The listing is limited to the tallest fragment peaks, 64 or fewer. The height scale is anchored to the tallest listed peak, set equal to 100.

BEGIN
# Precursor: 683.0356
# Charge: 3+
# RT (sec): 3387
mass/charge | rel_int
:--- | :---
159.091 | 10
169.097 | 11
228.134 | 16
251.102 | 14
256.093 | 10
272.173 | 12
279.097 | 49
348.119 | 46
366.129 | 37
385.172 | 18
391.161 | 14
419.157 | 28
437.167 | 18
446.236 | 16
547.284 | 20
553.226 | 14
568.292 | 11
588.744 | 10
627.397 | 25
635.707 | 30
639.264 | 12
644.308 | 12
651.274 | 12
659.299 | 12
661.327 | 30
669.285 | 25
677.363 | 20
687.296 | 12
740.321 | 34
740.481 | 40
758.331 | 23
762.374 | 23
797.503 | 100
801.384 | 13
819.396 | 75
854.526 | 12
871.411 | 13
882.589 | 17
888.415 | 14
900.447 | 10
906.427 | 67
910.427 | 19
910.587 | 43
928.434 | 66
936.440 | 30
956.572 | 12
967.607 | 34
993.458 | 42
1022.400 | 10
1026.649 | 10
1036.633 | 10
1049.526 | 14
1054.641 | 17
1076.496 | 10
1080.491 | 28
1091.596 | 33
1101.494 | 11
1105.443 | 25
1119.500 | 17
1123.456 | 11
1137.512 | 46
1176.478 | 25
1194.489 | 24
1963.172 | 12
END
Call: IRFPILGLGSSSGTNTSSPR (99%)
Mods: none | Chemical formula: C88H147N27O29 | Source protein: AT-rich interactive domain-containing protein 3B (ARID3B, Q8IVW6) | Location: 360-379 | Neutral mass: 2046.085 Da | Order not shown by the fragments: I1-I5, P19-R20
Labelled peaks:
- 272.173: y(2)+
- 446.236: y(4)+
- 547.284: y(5)+
- 661.327: y(6)+
- 762.374: y(7)+
- 819.396: y(8)+
- 906.427: y(9)+
- 993.458: y(10)+
- 1080.491: y(11)+
- 1137.512: y(12)+
- 627.397: b(5)+
- 740.481: b(6)+
- 797.503: b(7)+
- 910.587: b(8)+
- 967.607: b(9)+
- 1054.641: b(10)+
- 801.384: y(8)-H2O+
- 888.415: y(9)-H2O+
- 1119.500: y(12)-H2O+
- 1036.633: b(10)-H2O+
- 882.589: a(8)+
- 1026.649: a(10)+
- 677.363: parent-NH3+++
- 228.134: int GLG

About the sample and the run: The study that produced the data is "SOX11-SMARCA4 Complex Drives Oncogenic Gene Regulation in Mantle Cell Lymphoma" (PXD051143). The biological material was derived from Homo sapiens. Experimental condition: strain: JVM2; material: nuclear protein extract; genotype: BioID2-SOX11 fusion; treatment: doxycycline 0.1 ug/mL and biotin 50 uM; time: 24 h; extract: streptavidin pull-down of biotinylated proteins. Cleavage enzyme: trypsin. MS instrument: Orbitrap Fusion Lumos | fragmentation: HCD.